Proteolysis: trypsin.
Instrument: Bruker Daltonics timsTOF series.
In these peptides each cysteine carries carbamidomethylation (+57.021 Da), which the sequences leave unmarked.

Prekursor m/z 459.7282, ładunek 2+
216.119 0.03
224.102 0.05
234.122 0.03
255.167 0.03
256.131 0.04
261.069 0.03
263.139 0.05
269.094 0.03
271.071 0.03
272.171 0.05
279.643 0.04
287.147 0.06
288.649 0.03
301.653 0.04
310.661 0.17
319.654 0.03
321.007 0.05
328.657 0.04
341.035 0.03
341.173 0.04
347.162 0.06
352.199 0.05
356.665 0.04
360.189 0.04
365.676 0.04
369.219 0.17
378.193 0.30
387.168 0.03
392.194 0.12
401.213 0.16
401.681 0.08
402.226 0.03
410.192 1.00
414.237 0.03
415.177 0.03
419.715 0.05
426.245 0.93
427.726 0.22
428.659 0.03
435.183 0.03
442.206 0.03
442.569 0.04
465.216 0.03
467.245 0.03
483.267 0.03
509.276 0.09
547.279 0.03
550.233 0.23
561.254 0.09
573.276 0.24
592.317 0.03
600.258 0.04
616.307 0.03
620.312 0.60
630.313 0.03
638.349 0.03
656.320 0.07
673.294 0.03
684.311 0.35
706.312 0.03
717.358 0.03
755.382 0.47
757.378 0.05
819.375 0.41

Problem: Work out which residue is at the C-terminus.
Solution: R (arginine).

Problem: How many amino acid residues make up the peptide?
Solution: It contains 8 residues.

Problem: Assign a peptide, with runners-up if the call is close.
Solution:
  VYT(-h2o)M(ox)GPPR - 90%

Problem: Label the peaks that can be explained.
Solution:
mz,ion
272.171,y2
369.219,y3
426.245,y4
573.276,y5
287.147,y5^2
656.320,y6
328.657,y6^2
819.375,y7
410.192,y7^2
263.139,b2
550.233,b5
352.199,y3-NH3
592.317,y6-CH4SO
319.654,y6-H2O^2
755.382,y7-CH4SO
378.193,y7-CH4SO^2
401.681,y7-NH3^2
427.726,precursor-CH4SO^2

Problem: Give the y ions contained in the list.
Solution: y2, y3, y4, y5, y6 and y7.